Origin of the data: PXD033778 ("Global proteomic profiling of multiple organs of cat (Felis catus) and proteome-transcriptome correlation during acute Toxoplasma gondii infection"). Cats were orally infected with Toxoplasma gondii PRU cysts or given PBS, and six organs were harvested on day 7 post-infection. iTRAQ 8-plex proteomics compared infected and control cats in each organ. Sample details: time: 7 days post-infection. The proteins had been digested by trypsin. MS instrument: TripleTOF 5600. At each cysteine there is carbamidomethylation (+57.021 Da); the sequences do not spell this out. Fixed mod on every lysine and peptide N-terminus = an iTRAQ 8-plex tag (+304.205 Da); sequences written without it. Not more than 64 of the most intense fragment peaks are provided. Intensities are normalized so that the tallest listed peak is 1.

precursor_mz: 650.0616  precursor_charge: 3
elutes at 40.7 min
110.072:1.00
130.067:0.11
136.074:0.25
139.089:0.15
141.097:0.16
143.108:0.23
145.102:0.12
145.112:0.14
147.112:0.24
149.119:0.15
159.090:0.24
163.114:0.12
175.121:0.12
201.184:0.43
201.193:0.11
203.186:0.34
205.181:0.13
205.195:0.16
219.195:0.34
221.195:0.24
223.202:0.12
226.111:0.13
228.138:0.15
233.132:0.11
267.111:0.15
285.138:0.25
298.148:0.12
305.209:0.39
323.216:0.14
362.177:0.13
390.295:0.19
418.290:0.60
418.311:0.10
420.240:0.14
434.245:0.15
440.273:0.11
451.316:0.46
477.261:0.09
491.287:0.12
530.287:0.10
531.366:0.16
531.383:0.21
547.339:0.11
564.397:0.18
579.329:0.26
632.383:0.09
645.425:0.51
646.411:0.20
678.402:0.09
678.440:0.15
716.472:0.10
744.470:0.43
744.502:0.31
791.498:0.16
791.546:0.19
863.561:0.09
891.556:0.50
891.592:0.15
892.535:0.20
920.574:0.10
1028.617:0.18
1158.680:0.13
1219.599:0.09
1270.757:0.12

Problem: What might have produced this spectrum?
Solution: {"ILNVFHELNLK": 0.99}

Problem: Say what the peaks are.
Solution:
  110.072 imm(H)
  418.290 b1
  645.425 b3
  891.556 b5
  451.316 y1
  744.502 b4
  579.329 b7²⁺
  531.383 b2
  390.295 a1
  1028.617 b6
  564.397 y2
  678.440 y3
  1270.757 b8
  920.574 y5
  863.561 a5

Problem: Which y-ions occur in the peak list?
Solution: y1, y2, y3 and y5.

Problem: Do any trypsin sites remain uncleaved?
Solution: No, none.

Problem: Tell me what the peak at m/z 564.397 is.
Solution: m/z 564.397, ion y2, the last 2 residues (LK), charge 1+.